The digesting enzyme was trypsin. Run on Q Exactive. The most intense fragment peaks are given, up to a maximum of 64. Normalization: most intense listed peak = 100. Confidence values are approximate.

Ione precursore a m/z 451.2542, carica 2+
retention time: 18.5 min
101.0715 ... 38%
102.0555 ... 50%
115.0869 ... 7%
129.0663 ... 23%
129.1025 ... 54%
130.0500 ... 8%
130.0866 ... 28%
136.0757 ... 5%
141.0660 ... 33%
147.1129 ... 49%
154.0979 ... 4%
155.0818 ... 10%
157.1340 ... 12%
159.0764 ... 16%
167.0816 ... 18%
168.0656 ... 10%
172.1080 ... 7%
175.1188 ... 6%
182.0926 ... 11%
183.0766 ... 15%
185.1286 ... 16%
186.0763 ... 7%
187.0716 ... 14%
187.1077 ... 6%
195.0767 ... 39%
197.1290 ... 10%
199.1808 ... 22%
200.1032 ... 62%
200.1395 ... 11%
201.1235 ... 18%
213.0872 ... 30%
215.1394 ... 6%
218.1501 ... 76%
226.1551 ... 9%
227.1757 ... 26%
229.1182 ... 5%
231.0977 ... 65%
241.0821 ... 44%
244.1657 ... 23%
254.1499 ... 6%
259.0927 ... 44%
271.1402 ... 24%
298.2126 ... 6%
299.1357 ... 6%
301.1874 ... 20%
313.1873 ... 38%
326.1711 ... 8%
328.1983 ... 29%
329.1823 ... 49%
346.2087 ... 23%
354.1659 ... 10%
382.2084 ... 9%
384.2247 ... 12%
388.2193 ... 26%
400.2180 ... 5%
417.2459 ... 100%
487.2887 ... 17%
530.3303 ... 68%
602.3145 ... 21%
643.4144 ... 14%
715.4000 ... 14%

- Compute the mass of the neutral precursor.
  With 1.00728 as the proton mass, (m/z − 1.00728) × 2 = 900.494 Da.

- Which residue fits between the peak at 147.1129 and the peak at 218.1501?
  The interval measures 71.0372 and matches alanine (A), residue mass 71.0371.

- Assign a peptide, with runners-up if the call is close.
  {"EEILAQAK": "confident"}

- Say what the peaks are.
  Q immonium 101.0715, a1 102.0555, y1-18 129.1025, y1-17 130.0866, y1 147.1129, int LA-28 157.1340, int AQ-28 172.1080, int LA 185.1286, int IL-28 199.1808, int AQ 200.1032, y2-18 200.1395, y2-17 201.1235, y2 218.1501, int IL 227.1757, a2 231.0977, b2-18 241.0821, b2 259.0927, int AQA 271.1402, int ILA 298.2126, int LAQ 313.1873, y3-18 328.1983, y3-17 329.1823, y3 346.2087, b3-18 354.1659, int LAQA 384.2247, y4-17 400.2180, y4 417.2459, y5 530.3303, y6 643.4144

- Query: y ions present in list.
  y1, y2, y3, y4, y5 and y6.

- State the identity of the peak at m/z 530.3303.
  m/z 530.3303: y5, the last 5 residues (LAQAK), charge 1+.